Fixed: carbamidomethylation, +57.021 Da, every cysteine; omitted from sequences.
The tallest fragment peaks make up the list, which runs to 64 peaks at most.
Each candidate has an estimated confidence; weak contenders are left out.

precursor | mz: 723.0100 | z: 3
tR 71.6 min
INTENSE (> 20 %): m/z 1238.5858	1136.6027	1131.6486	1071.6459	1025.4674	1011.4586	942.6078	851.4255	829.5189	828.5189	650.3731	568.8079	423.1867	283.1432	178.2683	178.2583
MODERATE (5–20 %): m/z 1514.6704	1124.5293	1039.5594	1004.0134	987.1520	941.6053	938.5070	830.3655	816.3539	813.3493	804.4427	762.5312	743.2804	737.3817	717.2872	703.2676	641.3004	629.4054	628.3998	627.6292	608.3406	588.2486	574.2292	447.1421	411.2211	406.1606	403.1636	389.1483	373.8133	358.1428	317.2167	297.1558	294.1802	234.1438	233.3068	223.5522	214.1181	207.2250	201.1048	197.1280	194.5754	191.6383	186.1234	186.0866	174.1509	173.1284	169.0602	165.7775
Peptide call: GQCDLELIQVCNENSLFK 0.99
Error: -0.2 ppm | Intensity explained: 17% | Source protein: Clathrin heavy chain (CLTCL1, A0A096NUG1) | Residues: 924-941 | Observed mass: 2166.008 Da
Assignments: y2 +FK 294.18, y5 +NSL 608.34, y6 +E 737.38, y7 +N 851.43, y8 +C 1011.46, y10 +QV 1238.59, b2 +GQ 186.09, b5 +CDL 574.23, b6 +E 703.27, b7 +L 816.35, b2-NH3 169.06

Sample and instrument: enzyme=trypsin. Acquisition details: instrument Orbitrap Fusion Lumos, fragmentation HCD.